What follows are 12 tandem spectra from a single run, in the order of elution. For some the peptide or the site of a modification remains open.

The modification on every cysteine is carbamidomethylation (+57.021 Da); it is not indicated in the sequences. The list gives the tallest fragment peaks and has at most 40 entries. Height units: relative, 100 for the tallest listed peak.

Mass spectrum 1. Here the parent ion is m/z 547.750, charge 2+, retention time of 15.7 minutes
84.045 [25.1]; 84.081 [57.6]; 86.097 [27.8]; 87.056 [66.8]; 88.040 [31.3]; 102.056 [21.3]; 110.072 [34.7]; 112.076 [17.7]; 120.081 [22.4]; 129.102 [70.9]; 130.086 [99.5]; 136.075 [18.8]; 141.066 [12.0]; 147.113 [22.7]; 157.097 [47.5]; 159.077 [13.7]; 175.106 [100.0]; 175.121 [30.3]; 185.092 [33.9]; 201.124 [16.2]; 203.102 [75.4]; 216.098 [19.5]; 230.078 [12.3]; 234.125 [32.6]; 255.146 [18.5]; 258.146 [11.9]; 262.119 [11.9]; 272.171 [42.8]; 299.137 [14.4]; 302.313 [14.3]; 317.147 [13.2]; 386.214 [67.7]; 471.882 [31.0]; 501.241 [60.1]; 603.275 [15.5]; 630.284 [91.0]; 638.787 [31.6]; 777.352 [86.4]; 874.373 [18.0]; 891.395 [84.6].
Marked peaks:
ion	m/z
y1	175.121
y2	272.171
y3	386.214
y4	501.241
y5	630.284
y6	777.352
y7	891.395
b2	203.102
b3	317.147
y2-NH3	255.146
y7-NH3	874.373
b2-H2O	185.092
b3-H2O	299.137
a2	175.106
internal-TN	216.098
internal-DN	230.078
internal-NF-CO	234.125
internal-NF	262.119
immonium E-H2O	84.045
immonium N	87.056
immonium D	88.040
immonium E	102.056
immonium F	120.081
First choice: TTNFEDNPR selected as M+1 0.99
Share of listed intensity explained: 64%; Species: Giardia duodenalis; Precursor neutral mass: 1093.485 Da (M+1 peak); Order not fixed by the main ion series: none

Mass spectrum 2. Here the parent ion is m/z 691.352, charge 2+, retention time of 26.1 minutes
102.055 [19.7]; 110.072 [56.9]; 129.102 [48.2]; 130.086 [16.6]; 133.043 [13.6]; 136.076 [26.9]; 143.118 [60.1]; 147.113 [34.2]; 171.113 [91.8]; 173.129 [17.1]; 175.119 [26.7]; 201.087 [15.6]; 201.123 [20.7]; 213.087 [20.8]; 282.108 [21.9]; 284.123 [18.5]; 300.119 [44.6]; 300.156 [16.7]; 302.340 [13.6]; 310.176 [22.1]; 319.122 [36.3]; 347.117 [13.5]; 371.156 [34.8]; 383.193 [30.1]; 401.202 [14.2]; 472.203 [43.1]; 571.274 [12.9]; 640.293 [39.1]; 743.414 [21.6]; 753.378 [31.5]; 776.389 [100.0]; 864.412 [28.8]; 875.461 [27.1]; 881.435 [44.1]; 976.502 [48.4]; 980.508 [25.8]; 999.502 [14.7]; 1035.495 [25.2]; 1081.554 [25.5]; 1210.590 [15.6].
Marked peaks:
ion	m/z
y1	147.113
y2	310.176
y5	640.293
y6	753.378
y7	881.435
y8	980.508
y9	1081.554
y10	1210.590
b2	171.113
b3	300.156
b4	401.202
y1-H2O	129.102
y1-NH3	130.086
y7-NH3	864.412
b4-H2O	383.193
a2	143.118
internal-TV-CO	173.129
internal-AE	201.087
internal-TV	201.123
immonium E	102.055
immonium Y	136.076
First choice: VAETVQLSNEYK selected as M+1 0.99
Share of listed intensity explained: 52%; Precursor neutral mass: 1380.689 Da (M+1 peak); Order not fixed by the main ion series: V1-A2, S8-E10

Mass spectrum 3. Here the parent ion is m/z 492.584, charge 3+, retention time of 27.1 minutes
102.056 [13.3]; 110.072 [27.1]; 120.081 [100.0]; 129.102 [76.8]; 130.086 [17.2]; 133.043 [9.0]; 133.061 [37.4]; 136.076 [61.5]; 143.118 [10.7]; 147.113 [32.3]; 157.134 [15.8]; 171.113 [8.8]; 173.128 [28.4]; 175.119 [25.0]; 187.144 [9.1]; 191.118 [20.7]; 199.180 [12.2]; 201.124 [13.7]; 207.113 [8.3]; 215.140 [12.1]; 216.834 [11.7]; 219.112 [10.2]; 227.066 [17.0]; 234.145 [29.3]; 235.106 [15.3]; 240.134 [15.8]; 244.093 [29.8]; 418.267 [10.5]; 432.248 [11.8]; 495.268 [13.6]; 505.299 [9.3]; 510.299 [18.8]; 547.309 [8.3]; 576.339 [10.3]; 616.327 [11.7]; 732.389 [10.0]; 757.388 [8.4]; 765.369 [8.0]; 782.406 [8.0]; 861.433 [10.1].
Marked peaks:
ion	m/z
y1	147.113
y2	234.145
y4	418.267
y5	547.309
y7	732.389
y8	861.433
y9(2+)	495.268
y11(2+)	616.327
b2	244.093
y1-H2O	129.102
y1-NH3	130.086
y4-NH3(2+)	201.124
b2-NH3	227.066
immonium E	102.056
First choice: DQLEKEANEALSK selected as M+1 0.99
Share of listed intensity explained: 36%; Precursor neutral mass: 1474.730 Da (M+1 peak); Order not fixed by the main ion series: D1-Q2, L3-E4, A7-N8, A10-L11

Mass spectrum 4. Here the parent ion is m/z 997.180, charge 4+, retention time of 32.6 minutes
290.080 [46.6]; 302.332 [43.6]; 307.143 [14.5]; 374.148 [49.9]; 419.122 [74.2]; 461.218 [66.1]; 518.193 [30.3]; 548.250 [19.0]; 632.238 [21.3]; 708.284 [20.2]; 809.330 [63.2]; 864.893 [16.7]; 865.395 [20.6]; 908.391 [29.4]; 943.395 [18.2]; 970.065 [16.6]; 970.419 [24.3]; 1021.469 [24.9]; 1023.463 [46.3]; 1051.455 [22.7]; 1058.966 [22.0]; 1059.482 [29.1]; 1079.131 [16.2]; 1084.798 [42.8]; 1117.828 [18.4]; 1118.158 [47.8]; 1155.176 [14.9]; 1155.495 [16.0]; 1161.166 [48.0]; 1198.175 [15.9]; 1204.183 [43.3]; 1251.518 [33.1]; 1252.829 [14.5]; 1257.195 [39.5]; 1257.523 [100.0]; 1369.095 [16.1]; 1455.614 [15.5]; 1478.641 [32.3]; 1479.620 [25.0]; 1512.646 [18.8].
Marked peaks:
ion	m/z
y2	307.143
y4	461.218
y5	548.250
y6	708.284
y7	809.330
y8	908.391
y9	1021.469
y13	1478.641
y15(2+)	864.893
y18(2+)	1023.463
y19(2+)	1058.966
y29(3+)	1084.798
y30(3+)	1117.828
y33(3+)	1257.195
b3	374.148
b5	632.238
b8-NH3	943.395
internal-CE	290.080
internal-CEE	419.122
internal-VCEE	518.193
y15(2+) iso1	865.395
y30(3+) iso1	1118.158
y33(3+) iso1	1257.523
First choice: NVCEEVTQDGDTCKTEAPGYHLNNNDLVTCSPGCK selected as M+3 0.80
Precursor neutral mass: 3984.691 Da (M+3 peak)

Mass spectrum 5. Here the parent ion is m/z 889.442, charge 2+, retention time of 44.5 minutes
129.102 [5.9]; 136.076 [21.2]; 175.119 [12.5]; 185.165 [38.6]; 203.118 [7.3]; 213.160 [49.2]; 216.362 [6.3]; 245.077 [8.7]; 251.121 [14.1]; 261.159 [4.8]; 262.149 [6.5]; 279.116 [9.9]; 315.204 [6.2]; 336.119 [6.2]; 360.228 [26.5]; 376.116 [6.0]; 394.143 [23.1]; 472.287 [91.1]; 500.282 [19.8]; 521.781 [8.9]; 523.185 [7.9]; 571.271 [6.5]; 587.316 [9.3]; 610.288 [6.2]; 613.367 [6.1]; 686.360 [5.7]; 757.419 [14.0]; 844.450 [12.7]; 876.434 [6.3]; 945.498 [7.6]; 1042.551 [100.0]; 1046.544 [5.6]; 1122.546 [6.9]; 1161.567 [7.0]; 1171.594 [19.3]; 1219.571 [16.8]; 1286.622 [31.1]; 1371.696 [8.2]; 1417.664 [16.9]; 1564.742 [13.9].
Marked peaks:
ion	m/z
y1	175.119
y2	262.149
y4	472.287
y5	587.316
y7	757.419
y8	844.450
y9	945.498
y10	1042.551
y10(2+)	521.781
y11	1171.594
y12	1286.622
y13	1417.664
y14	1564.742
b2	213.160
b3	360.228
a2	185.165
internal-DE	245.077
internal-FM-CO	251.121
internal-IF	261.159
internal-FM	279.116
internal-MDE	376.116
internal-FMD	394.143
internal-FMDE	523.185
internal-PTSGLD	571.271
First choice: VIFMDEPTSGLDPISR selected as M+1 0.99
Share of listed intensity explained: 79%; Species: Giardia duodenalis; Precursor neutral mass: 1776.869 Da (M+1 peak); Order not fixed by the main ion series: V1-I2, G10-L11, P13-I14

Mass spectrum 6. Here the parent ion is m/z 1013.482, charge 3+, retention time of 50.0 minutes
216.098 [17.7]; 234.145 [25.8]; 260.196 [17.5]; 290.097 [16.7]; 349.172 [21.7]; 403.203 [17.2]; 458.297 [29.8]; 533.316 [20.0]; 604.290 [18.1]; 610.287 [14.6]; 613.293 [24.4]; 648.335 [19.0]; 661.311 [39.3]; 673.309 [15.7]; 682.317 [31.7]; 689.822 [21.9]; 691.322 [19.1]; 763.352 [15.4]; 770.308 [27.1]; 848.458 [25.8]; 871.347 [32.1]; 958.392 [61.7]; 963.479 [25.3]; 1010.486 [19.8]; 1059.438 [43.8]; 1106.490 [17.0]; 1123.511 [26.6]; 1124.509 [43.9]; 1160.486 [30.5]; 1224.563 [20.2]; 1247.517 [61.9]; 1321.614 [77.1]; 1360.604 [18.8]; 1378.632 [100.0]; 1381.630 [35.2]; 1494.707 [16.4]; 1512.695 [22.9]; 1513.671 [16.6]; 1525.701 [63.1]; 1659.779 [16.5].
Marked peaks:
ion	m/z
y2	260.196
y4	533.316
y5	648.335
y7	848.458
y8	963.479
y9	1123.511
y10	1224.563
y11	1321.614
y11(2+)	661.311
y12	1378.632
y12(2+)	689.822
y13	1525.701
y13(2+)	763.352
b11	1010.486
b13(2+)	613.293
b17	1659.779
y9-NH3	1106.490
y12-H2O	1360.604
b13-H2O(2+)	604.290
b15-H2O	1381.630
b15-H2O(2+)	691.322
b16-H2O	1494.707
internal-NT	216.098
y9 iso1	1124.509
First choice: ELSGAHAGSSLNTSSIFGPTCDSLDCILK selected as M+1 0.90
Share of listed intensity explained: 60%; Precursor neutral mass: 3037.424 Da (M+1 peak); Order not fixed by the main ion series: E1-L11, N12-T13, S14-I16, S23-L24, C26-I27, L28-K29

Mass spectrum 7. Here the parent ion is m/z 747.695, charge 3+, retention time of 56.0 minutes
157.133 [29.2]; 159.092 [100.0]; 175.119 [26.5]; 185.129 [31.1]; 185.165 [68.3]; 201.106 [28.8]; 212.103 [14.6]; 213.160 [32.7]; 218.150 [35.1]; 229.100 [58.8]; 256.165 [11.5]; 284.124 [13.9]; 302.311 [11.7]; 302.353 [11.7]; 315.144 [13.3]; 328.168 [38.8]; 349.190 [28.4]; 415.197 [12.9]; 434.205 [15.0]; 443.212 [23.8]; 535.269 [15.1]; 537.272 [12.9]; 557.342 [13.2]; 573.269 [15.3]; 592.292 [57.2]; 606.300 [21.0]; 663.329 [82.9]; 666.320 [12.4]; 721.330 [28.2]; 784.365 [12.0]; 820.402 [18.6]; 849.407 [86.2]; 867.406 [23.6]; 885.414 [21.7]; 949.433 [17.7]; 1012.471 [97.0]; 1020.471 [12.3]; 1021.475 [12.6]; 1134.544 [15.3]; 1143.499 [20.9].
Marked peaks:
ion	m/z
y2	218.150
y3	349.190
y4	535.269
y5	592.292
y6	663.329
y7	849.407
y8	1012.471
b2	213.160
a2	185.165
internal-PM-CO	201.106
internal-PN	212.103
internal-PM	229.100
internal-WAG	315.144
internal-VPM	328.168
internal-PMVSTG	573.269
immonium W	159.092
First choice: LVPMVSTGPNTMYWAGWMAK selected as M+1 0.90
Share of listed intensity explained: 64%; Precursor neutral mass: 2240.063 Da (M+1 peak); Order not fixed by the main ion series: L1-V2, P3-M12, A19-K20

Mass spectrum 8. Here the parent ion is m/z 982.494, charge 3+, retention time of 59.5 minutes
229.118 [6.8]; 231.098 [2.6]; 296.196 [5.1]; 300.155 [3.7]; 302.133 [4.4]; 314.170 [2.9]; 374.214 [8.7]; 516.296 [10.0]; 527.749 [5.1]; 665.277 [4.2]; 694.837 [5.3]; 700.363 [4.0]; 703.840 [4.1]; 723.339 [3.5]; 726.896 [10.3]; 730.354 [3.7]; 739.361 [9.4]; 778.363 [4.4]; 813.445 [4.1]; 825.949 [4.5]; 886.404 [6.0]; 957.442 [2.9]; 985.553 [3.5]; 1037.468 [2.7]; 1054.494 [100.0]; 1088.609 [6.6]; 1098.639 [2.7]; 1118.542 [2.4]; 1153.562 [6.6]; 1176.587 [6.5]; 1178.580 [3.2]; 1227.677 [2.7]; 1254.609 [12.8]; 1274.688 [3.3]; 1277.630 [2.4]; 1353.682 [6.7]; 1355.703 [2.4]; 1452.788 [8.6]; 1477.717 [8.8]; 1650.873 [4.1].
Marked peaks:
ion	m/z
y3	374.214
y6	723.339
y7	886.404
y8	957.442
y9	1054.494
y9(2+)	527.749
y10	1153.562
y11	1254.609
y12	1353.682
b2	229.118
b3	300.155
b6	665.277
b7	778.363
b11	1176.587
b12	1277.630
b13(2+)	703.840
b14	1477.717
b14(2+)	739.361
y9-NH3	1037.468
b13-H2O(2+)	694.837
b14-H2O(2+)	730.354
internal-TE	231.098
internal-TEA	302.133
internal-EAI	314.170
First choice: DIASDYLGNKVTEAIVTVPAYFSDAQR selected as M+2 0.99
Share of listed intensity explained: 74%; Species: Giardia duodenalis; Precursor neutral mass: 2944.460 Da (M+2 peak); Order not fixed by the main ion series: D1-I2, S4-Y6, G8-V11, F22-D24, A25-R27

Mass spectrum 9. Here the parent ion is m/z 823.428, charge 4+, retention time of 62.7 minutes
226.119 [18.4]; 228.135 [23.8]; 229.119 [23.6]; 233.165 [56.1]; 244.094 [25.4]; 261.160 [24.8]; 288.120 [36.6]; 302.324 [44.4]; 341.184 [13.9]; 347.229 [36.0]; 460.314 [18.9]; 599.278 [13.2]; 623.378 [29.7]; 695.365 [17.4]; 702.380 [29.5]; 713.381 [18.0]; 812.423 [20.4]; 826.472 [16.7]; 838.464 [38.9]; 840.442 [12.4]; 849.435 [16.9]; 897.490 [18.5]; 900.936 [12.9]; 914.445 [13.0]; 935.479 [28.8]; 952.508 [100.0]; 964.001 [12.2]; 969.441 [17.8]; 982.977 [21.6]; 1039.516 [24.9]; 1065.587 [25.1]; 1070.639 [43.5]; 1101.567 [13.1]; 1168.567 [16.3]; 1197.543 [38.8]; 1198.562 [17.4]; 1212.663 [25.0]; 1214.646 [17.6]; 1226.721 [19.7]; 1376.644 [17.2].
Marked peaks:
ion	m/z
y3	347.229
y4	460.314
y5	623.378
y7	838.464
y8	952.508
y9	1065.587
y10	1212.663
b2	244.094
b6	713.381
b7	826.472
b8	897.490
b12	1376.644
b17(2+)	982.977
b18(2+)	1039.516
y8-NH3	935.479
b6-H2O	695.365
b16-NH3(2+)	900.936
internal-NI	228.135
internal-DI	229.119
internal-FI-CO	233.165
internal-FI	261.160
internal-PDK	341.184
internal-PDKTFI	702.380
First choice: ENIKDIIACGFDPDKTFIFINSQYLSLK selected as M+1 0.90
Share of listed intensity explained: 63%; Precursor neutral mass: 3289.683 Da (M+1 peak); Order not fixed by the main ion series: E1-N2, I3-I6, C9-D12, P13-F17, S22-Q23, S26-K28

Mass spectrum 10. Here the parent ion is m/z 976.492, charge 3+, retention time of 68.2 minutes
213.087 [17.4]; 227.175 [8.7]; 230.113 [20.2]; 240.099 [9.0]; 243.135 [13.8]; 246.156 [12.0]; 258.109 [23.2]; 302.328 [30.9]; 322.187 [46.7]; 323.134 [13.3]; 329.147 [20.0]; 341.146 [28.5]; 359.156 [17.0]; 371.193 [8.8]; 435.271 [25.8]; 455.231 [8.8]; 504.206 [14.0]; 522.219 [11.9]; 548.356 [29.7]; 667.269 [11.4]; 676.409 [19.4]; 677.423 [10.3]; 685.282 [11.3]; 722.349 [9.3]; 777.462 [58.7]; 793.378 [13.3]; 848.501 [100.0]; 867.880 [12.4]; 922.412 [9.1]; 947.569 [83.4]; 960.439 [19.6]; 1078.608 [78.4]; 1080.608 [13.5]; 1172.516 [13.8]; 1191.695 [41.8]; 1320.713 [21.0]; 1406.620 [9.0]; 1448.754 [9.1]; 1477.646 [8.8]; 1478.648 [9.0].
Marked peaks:
ion	m/z
y2	322.187
y3	435.271
y4	548.356
y5	676.409
y6	777.462
y7	848.501
y8	947.569
y9	1078.608
y10	1191.695
y11	1320.713
b3	359.156
b4	522.219
b5	685.282
b7	960.439
b9	1172.516
b11	1406.620
b12	1477.646
b14(2+)	867.880
b2-H2O	213.087
b3-H2O	341.146
b4-H2O	504.206
b5-H2O	667.269
internal-LI	227.175
internal-TQ	230.113
internal-QE-H2O	240.099
internal-EL	243.135
internal-QE	258.109
internal-AQE	329.147
internal-QEL	371.193
internal-YYK	455.231
b12 iso1	1478.648
First choice: ETQYYKFPDYAAQELMVATQLIFR selected as M+2 0.99
Share of listed intensity explained: 87%; Precursor neutral mass: 2926.454 Da (M+2 peak); Order not fixed by the main ion series: E1-Q3, K6-F7, P8-D9, Y10-A11, F23-R24

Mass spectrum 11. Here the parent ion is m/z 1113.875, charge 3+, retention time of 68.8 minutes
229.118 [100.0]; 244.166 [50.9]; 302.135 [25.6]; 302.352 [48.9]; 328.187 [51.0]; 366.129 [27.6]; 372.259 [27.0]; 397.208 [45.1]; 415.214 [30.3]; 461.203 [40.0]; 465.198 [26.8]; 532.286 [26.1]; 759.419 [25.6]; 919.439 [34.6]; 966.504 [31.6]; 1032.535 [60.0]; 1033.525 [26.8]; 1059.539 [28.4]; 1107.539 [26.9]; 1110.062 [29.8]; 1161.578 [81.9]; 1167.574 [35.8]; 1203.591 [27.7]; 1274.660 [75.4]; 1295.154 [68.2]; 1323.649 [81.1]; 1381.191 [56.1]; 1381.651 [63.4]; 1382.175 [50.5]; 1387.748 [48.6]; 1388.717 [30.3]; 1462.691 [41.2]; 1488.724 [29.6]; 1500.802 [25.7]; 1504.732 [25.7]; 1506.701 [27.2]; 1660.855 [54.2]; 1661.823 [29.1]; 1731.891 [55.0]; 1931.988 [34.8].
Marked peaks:
ion	m/z
y2	244.166
y3	372.259
y4	532.286
y6	759.419
y7	919.439
y8	1032.535
y9	1161.578
y10	1274.660
y11	1387.748
y12	1500.802
y13	1660.855
y14	1731.891
y16	1931.988
y16(2+)	966.504
y17(2+)	1059.539
y18(2+)	1110.062
y19(2+)	1167.574
y22(2+)	1295.154
y23(2+)	1323.649
y24(2+)	1381.191
y25(2+)	1462.691
b2	229.118
b3	328.187
b4	415.214
b4-H2O	397.208
parent-H2O(3+)	1107.539
internal-DVS	302.135
internal-SYD	366.129
internal-DVSY	465.198
First choice: IDVSYDGPSADTWSLACLLLELCNLCKPK selected as M+1 0.99
Share of listed intensity explained: 77%; Precursor neutral mass: 3338.603 Da (M+1 peak); Order not fixed by the main ion series: I1-D2, P8-A10, S14-L15, N24-L25, P28-K29

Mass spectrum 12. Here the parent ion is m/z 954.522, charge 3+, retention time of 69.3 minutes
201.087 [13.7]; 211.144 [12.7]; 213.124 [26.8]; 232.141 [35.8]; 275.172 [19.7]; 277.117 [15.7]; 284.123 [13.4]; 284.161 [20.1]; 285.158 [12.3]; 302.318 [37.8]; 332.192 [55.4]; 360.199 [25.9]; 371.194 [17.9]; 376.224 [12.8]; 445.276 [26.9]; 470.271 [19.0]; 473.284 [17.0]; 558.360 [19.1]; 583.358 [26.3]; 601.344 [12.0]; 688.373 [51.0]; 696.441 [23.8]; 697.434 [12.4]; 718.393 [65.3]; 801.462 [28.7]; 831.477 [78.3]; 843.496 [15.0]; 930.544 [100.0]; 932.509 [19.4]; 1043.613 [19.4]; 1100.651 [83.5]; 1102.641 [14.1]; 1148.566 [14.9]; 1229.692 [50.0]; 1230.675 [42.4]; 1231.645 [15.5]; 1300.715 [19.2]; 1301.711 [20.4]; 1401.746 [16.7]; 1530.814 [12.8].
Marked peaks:
ion	m/z
y3	275.172
y4	332.192
y5	445.276
y6	558.360
y7	718.393
y8	831.477
y9	930.544
y10	1043.613
y11	1100.651
y12	1229.692
y13	1300.715
y15	1530.814
y27(2+)	1401.746
b5	470.271
b6	583.358
b7	696.441
b8	843.496
internal-AE	201.087
internal-GQV	285.158
internal-AEGI	371.194
y13 iso1	1301.711
First choice: GKGQVLLFNSADVETAEGIVLCLLGGAK selected as M+2 0.80; or GKGQVLLFN[Deamidated]SADVETAEGIVLCLLGGAK selected as M+1 0.20
The 1 Da shift has two readings: isotope or deamidation.
Species: Giardia duodenalis; Precursor neutral mass: 2860.544 Da (M+2 peak)

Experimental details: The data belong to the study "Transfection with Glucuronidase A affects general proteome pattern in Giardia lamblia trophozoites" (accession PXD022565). The sample under study is from Giardia duodenalis assemblage B. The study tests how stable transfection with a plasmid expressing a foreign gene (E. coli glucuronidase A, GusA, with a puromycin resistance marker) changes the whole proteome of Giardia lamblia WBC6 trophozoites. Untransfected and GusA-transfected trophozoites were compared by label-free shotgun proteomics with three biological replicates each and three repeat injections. The sample was digested using trypsin. Note that the data were acquired on Q Exactive HF with HCD fragmentation.